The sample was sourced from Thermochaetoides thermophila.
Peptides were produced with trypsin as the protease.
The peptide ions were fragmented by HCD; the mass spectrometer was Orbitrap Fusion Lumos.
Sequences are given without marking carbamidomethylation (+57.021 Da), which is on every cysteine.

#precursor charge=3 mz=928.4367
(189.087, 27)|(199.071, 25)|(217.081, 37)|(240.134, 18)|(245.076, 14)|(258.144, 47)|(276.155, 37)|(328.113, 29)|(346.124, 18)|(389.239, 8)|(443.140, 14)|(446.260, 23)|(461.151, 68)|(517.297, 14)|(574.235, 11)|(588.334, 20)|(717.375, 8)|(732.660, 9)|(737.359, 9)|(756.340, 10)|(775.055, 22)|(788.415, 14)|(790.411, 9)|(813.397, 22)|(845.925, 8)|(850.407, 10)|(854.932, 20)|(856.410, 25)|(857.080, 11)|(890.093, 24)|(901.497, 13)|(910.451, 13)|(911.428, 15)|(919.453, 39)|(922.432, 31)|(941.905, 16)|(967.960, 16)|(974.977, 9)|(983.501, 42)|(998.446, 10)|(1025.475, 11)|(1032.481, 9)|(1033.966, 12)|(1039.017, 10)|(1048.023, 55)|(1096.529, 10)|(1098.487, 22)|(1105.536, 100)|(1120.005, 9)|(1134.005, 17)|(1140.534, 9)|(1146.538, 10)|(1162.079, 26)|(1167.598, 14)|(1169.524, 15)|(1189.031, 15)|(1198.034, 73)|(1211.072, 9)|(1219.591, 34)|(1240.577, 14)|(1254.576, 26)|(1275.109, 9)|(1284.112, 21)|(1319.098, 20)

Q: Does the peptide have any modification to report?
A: No, nothing to report.

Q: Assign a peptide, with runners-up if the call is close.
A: {"DTEDIDEKEEQQRHELAEAAGIEK": 0.99}

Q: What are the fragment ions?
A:
ion	m/z
y2	276.16
y3	389.24
y4	446.26
y5	517.30
y6	588.33
y7	717.38
y8	788.42
y9	901.50
y11	1167.60
y14(2+)	790.41
y15(2+)	854.93
y16(2+)	919.45
y17(2+)	983.50
y18(2+)	1048.02
y19(2+)	1105.54
y20(2+)	1162.08
y21(2+)	1219.59
y21(3+)	813.40
y22(2+)	1284.11
y22(3+)	856.41
y23(3+)	890.09
b2	217.08
b3	346.12
b4	461.15
b5	574.24
b15(2+)	941.91
b16(2+)	998.45
b17(2+)	1033.97
b18(2+)	1098.49
b19(2+)	1134.01
b20(2+)	1169.52
b21(2+)	1198.03
b22(2+)	1254.58
b23(2+)	1319.10
y2-H2O	258.14
y15-H2O(2+)	845.93
y16-H2O(2+)	910.45
y18-H2O(2+)	1039.02
y19-H2O(2+)	1096.53
y21-NH3(2+)	1211.07
y22-H2O(2+)	1275.11
b2-H2O	199.07
b3-H2O	328.11
b4-H2O	443.14
b21-H2O(2+)	1189.03
a2	189.09
prec-H2O(3+)	922.43
int ED	245.08